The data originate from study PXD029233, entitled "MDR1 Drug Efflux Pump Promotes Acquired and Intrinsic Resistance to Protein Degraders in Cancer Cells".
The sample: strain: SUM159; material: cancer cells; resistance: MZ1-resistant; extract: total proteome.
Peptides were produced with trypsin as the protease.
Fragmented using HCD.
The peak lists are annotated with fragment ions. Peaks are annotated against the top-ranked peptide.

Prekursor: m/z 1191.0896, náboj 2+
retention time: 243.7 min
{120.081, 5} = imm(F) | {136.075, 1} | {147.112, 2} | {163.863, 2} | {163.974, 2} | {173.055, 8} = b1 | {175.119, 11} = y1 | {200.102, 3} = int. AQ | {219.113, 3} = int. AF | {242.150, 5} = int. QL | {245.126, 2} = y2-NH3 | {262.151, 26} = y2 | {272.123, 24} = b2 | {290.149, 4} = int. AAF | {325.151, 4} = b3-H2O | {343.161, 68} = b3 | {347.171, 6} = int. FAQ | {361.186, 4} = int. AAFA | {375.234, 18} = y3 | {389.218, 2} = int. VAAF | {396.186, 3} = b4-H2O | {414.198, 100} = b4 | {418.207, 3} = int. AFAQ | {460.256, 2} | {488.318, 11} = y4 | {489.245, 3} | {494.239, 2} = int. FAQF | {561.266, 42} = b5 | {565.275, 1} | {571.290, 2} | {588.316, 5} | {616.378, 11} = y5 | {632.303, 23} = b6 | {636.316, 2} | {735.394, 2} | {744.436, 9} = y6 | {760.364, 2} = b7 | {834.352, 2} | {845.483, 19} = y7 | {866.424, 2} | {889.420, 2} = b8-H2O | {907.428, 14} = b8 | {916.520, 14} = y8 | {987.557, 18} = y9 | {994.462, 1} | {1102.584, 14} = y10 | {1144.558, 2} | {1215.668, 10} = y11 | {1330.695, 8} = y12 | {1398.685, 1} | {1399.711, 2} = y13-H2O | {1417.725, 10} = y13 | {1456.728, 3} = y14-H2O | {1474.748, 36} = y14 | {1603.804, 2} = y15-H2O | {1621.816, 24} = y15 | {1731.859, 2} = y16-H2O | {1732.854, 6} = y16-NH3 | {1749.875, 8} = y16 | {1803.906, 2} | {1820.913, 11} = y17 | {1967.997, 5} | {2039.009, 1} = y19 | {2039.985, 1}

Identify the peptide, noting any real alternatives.
* (+43.01)-EVAAFAQFGSDLDAATQQLLSR (confidence 0.90)